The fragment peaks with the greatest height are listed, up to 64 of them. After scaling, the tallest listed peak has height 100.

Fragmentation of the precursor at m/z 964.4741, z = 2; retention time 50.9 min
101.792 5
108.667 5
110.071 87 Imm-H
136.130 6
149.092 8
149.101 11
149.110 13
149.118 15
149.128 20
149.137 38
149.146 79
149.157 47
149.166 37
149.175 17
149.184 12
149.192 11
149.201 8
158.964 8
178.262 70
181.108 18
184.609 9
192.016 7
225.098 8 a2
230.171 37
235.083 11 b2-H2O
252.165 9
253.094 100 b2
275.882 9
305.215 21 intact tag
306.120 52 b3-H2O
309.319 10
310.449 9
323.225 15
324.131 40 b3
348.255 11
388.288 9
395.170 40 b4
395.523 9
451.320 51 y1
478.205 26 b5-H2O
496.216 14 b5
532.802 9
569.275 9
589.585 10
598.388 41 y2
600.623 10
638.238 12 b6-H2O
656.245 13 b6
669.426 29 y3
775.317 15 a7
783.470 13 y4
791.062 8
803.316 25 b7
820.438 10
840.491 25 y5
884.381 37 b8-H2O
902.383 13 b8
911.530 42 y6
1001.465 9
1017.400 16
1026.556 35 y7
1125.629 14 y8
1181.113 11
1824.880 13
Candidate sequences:
- HDAATC[+57.0215]FVDAGNAFK[+304.2071] (very strong, 99%)
Modified residues: carbamidomethylation on C6 and a TMTpro tag on K15; Calculated mass: 1926.9219 Da; Protein match: Alpha-soluble NSF attachment protein (Napa, Q9DB05); Position in protein: 79-93; Taxon: Mus musculus

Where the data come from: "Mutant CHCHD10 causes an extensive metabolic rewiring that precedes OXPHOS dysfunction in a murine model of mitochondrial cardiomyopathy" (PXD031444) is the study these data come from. Sample: Mus musculus. Sample conditions: material: heart. Proteolytic enzyme: trypsin. Spectra were recorded on Orbitrap Fusion Lumos using HCD fragmentation.